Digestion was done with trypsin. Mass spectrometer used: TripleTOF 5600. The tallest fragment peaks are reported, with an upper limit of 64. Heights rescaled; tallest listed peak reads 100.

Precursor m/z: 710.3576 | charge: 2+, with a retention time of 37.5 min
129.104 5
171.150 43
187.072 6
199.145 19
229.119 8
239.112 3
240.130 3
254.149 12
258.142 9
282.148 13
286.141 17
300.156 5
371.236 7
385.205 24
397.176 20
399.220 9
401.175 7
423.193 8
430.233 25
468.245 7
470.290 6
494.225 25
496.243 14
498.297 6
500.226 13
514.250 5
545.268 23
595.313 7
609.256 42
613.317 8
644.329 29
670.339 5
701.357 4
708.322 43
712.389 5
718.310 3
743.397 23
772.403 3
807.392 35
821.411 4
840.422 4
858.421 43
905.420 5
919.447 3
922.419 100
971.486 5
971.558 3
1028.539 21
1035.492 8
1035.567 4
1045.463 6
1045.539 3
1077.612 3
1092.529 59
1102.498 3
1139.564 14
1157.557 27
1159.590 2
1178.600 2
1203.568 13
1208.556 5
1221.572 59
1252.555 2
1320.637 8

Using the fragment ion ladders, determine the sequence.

At charge 2+, a precursor m/z of 710.3576 gives a neutral mass of 1418.701 Da.

y series read C-terminus first; origin at water plus a proton (19.018):
y ion 423.193: +404.175 = unidentified residues
y ion 494.225: +71.032 = A
y ion 609.256: +115.031 = D
y ion 708.322: +99.066 = V
y ion 807.392: +99.070 = V
y ion 922.419: +115.027 = D
y ion 1035.492: +113.073 = L/I
y ion 1092.529: +57.037 = G
y ion 1221.572: +129.043 = E
y ion 1320.637: +99.065 = V
Whole peptide (MH+) minus the last y ion: 99.07 = V

b series, read from the N-terminus, starting from a proton (1.007):
b2 199.145: +198.138 = a mass that would fit V + V
b ion 385.205: +186.060 = a gap that may be W, or A + D, or E + G (this step gives no order)
b ion 498.297: +113.092 = L/I
b ion 613.317: +115.020 = D
b ion 712.389: +99.072 = V

Combined: VVEGLDVVDA<gap 404.175>. These steps give only the mass of each gap. Mass does not tell L from I, so L stands for either.

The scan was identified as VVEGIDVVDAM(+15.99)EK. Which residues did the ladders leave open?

404.175 = M(+15.99)EK (calculated 404.173)
Peptide mass: 1418.696 Da (calculated).

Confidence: firm
Ion assignments:
y8 922.419
y11 1221.572
y10 1092.529
a2 171.150
y8-CH4SO 858.421
y6 708.322
y5 609.256
y7 807.392
y6-CH4SO 644.329
y4-CH4SO 430.233
y4 494.225
b4 385.205
y7-CH4SO 743.397
b2 199.145
int VEG 286.141
y11-H2O 1203.568
y2-H2O 258.142
int VE 229.119
y9 1035.492
b6 613.317
y3 423.193
y12 1320.637
b6-H2O 595.313
int EG 187.072
b5 498.297
y1-H2O 129.104
int EGI 300.156
b7 712.389
p-H2O^2 701.357